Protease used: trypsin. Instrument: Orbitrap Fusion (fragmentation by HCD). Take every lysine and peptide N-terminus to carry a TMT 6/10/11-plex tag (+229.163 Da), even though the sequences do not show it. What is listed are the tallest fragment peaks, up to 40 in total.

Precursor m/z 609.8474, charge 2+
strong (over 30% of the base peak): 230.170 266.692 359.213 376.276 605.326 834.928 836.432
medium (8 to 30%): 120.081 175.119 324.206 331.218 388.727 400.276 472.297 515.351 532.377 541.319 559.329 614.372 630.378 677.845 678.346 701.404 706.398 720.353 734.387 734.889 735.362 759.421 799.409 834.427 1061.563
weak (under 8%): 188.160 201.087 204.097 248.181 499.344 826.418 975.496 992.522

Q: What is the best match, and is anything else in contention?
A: GIVDSLTER (prob. 99%)

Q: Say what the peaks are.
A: whole tag (230.170), y5 (605.326), b4 (614.372), y1 (175.119), y6 (720.353), b5 (701.404), b2 (400.276), b3 (499.344)

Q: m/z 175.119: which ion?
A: It is y1 at m/z 175.119: the last residue (R), charge 1+.

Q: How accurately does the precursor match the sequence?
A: The calculated m/z equals 609.8482; accordingly, the error equals -1.3 ppm.

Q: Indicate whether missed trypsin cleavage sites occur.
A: No, none.